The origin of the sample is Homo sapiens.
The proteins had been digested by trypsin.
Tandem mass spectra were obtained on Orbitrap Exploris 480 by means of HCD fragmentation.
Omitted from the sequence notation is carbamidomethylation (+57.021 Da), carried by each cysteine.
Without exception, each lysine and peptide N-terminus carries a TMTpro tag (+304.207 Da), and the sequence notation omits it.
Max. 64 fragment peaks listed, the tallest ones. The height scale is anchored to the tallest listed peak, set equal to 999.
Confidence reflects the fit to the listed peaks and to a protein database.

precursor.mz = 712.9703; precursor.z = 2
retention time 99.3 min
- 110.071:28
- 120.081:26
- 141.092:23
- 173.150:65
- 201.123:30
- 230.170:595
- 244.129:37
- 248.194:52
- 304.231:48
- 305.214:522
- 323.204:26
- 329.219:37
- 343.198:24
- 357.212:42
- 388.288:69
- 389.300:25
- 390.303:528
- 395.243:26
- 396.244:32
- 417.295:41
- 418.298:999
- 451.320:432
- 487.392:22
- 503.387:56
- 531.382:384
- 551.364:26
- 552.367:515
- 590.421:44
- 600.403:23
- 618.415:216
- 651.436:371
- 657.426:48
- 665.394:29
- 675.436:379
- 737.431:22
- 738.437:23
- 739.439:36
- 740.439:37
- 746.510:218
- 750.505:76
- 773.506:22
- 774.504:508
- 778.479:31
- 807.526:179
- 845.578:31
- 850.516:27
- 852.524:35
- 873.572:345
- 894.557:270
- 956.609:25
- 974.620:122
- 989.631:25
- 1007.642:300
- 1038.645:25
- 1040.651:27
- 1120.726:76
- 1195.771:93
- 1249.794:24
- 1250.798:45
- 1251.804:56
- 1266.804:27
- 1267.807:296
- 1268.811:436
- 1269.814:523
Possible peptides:
1. ILSGVVTK (very strong)
PTMs: only the fixed ones; Molecular formula: C53[13C]14H119N11[15N]4O17; Mass error: +0.1 ppm; Taxon: Homo sapiens; Order not fixed by the main ion series: none
Matched peaks:
internal LS	201.12
internal SGV	244.13
cleaved tag	305.21
internal SGVV	343.20
internal LSGV	357.21
a1	390.30
b1	418.30
y1	451.32
a2	503.39
b2	531.38
y2	552.37
a3	590.42
b3-H2O	600.40
b3	618.42
y3	651.44
b4-H2O	657.43
b4	675.44
a5	746.51
y4	750.51
b5	774.50
y5	807.53
a6	845.58
b6	873.57
y6	894.56
b7-H2O	956.61
b7	974.62
y7-H2O	989.63
y7	1007.64